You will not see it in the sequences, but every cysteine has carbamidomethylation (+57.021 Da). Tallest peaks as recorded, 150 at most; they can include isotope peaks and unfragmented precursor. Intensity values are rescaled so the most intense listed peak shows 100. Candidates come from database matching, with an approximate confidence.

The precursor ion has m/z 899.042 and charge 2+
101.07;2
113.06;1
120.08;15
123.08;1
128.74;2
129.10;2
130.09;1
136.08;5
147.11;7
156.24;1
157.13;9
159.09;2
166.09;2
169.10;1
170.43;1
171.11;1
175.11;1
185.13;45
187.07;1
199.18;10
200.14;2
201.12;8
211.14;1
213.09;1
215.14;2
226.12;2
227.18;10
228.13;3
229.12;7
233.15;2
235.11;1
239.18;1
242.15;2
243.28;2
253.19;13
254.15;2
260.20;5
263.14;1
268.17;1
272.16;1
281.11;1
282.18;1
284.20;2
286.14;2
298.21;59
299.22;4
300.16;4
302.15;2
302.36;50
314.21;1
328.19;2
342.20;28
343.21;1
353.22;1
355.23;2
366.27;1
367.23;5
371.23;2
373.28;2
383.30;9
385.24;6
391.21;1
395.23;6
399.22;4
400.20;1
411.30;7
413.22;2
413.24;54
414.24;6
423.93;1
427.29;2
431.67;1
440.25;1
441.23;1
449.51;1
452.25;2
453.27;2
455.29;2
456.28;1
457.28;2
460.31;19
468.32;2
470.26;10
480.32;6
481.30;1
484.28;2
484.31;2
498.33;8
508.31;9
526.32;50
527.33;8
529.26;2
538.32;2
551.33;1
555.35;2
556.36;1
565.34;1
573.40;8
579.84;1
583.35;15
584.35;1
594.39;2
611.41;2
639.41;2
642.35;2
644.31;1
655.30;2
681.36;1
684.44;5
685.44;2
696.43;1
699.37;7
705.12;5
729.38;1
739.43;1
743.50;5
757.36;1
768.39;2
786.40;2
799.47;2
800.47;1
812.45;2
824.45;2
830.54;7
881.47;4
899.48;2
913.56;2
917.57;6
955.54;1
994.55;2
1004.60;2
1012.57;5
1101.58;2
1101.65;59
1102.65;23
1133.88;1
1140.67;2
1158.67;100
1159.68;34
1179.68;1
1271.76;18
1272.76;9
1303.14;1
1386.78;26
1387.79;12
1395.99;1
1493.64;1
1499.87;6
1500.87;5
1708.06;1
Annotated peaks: 147.11: y1, 260.20: y2, 373.28: y3, 460.31: y4, 573.40: y5, 743.50: y7, 830.54: y8, 917.57: y9, 1004.60: y10, 1101.65: y11, 551.33: y11²⁺, 1158.67: y12, 579.84: y12²⁺, 1271.76: y13, 1386.78: y14, 1499.87: y15, 185.13: b2, 298.21: b3, 411.30: b4, 526.32: b5, 639.41: b6, 696.43: b7, 129.10: y1-H2O, 130.09: y1-NH3, 1140.67: y12-H2O, 508.31: b5-H2O, 157.13: a2, 383.30: a4, 498.33: a5, 611.41: a6, 171.11: internal-IG, 199.18: internal-II-CO, 201.12: internal-IS, 227.18: internal-II, 229.12: internal-ID, 268.17: internal-IGP, 284.20: internal-GLI, 286.14: internal-DIG, 314.21: internal-LIS, 342.20: internal-IID, 371.23: internal-SGLI, 399.22: internal-IDIG, 413.24: internal-AIID, 427.29: internal-LISL, 455.29: internal-IIDI, 529.26: internal-PSSSGL, 299.22: b3 iso1, 343.21: internal-IID iso1, 414.24: internal-AIID iso1, 527.33: b5 iso1, 1102.65: y11 iso1, 1159.68: y12 iso1, 1272.76: y13 iso1, 1387.79: y14 iso1, 1500.87: y15 iso1
Peptide matches: {"IAIIDIGPSSSGLISLLK": "99%"}
Elemental formula: C82H145N19O25
Bonds covered: 15 of 17
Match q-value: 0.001
Order not fixed by the main ion series: I1-A2, G12-L13

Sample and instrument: This sample is of Legionella pneumophila origin. Proteins were digested with trypsin. Acquisition details: instrument Q Exactive, fragmentation HCD.